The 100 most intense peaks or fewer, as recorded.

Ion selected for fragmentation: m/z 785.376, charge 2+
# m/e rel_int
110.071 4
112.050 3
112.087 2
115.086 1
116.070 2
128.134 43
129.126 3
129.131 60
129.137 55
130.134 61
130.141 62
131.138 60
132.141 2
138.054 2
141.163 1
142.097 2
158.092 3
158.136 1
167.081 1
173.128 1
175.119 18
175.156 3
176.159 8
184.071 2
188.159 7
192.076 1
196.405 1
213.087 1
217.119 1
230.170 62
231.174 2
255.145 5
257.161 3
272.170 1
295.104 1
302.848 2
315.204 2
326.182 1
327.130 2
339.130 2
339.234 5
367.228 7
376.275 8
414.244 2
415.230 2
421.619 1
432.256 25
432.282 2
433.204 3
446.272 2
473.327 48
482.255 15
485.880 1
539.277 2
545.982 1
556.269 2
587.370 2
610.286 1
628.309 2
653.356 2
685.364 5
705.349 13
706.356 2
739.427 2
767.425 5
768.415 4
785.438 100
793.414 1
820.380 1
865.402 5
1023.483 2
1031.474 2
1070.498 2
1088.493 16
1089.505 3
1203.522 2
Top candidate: [TMT6plex]-HN[Deamidated]GPNDASDGTVR
Confidence: high
PTMs: a TMT 6/10/11-plex tag on the N-terminus and deamidation on N2 | Formula: C60[13C]4H101N20[15N]O25 | Bonds covered: 7 of 12 | Protein match: Heterogeneous nuclear ribonucleoprotein H3 (HNRNPH3, P31942) | Protein's organism: Homo sapiens | Stretches of unproven order: P4-N5, A7-D9, G10-V12
Fragment ions:
110.071 H immonium
112.087 R-NH3 immonium
128.134 reporter
129.126 reporter
129.131 reporter
129.137 reporter
130.134 reporter
130.141 reporter
131.138 reporter
132.141 reporter isotope
158.092 y1-NH3
175.119 y1
230.170 tag ion
231.174 tag ion isotope
257.161 y2-NH3
327.130 internal PND
339.234 a1
367.228 b1
414.244 y4-H2O
415.230 y4-NH3
432.256 y4
433.204 b6²⁺
482.255 b2
539.277 b3
705.349 y7
706.356 y7 isotope
820.380 y8
865.402 b6
1031.474 y10
1088.493 y11
1089.505 y11 isotope
1203.522 y12

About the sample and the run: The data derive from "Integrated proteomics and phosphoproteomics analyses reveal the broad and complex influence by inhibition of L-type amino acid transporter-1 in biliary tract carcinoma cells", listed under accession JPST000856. The biological material was derived from Homo sapiens. Experimental condition: strain: KKU-100; material: biliary tract cancer cells; extract: whole proteome. The digesting enzyme was trypsin. MS instrument: Q Exactive.